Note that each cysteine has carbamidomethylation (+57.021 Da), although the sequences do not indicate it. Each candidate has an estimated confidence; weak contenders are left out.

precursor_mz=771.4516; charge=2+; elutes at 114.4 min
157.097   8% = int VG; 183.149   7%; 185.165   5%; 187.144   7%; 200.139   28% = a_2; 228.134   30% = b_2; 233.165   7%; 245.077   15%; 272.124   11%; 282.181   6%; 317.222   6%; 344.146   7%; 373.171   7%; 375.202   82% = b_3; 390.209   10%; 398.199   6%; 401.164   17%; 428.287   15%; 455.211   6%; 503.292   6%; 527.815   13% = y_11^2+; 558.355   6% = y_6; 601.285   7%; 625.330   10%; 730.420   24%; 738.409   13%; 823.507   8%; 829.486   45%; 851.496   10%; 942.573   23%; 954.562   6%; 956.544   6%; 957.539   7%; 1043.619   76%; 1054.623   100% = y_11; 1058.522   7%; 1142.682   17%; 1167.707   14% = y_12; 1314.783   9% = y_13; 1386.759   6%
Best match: NLFIPTQAVGAIIGK
Match confidence: 90%
PTMs: none; Formula: C72H120N18O19; Precursor error: -5.9 ppm; Explained intensity: 42%; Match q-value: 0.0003; Specificity: one end was not made by the enzyme; Order taken from the database: N1-L2, P5-V9, G10-K15

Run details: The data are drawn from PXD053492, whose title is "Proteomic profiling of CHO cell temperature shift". The sample was obtained from Cricetulus griseus. Recorded for this sample: strain: CHO-K1 (monoclonal antibody producing); material: cells; medium: SFM-II; treatment: temperature shift to 31 °C. The protein sample was treated with trypsin for digestion. The peptide ions were fragmented by HCD; the mass spectrometer was Orbitrap Eclipse.